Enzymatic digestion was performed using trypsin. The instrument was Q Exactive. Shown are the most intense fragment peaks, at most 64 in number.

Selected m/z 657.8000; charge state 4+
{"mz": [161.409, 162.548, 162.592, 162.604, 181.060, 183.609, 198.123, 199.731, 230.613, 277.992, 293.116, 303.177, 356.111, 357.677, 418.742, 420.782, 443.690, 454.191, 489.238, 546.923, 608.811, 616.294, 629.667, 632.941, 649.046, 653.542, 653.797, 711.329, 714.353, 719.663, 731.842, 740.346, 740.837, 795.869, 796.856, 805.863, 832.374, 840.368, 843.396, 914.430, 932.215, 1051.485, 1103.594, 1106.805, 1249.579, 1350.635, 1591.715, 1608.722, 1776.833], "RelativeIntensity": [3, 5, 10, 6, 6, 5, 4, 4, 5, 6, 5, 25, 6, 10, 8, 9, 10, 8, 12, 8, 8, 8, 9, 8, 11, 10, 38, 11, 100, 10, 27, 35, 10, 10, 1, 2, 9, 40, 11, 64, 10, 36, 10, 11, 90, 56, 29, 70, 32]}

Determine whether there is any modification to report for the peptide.
Negative.

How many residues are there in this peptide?
22 residues.

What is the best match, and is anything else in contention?
#1 QDEVKQEYEETPTHAEPQGEQR	99%

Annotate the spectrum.
714.35 [y6], 1249.58 [y11], 1608.72 [y14], 914.43 [y8], 1350.64 [y12], 840.37 [b7-NH3], 1051.49 [y9], 740.35 [y13(2+)], 1591.72 [y14-NH3], 731.84 [y13-NH3(2+)], 303.18 [y2], 489.24 [y4], 843.40 [y7], 711.33 [b6-NH3], 653.54 [parent-NH3(4+)], 795.87 [y14-H2O(2+)], 357.68 [y6(2+)], 719.66 [y18(3+)], 616.29 [y11-H2O(2+)], 454.19 [b4-H2O], 356.11 [b3-NH3]

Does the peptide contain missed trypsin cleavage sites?
No cut occurred after K5, so the count is 1.

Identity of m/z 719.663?
What appears at m/z 719.663 is y18(3+), namely the last 18 residues (KQEYEETPTHAEPQGEQR), charge 3+.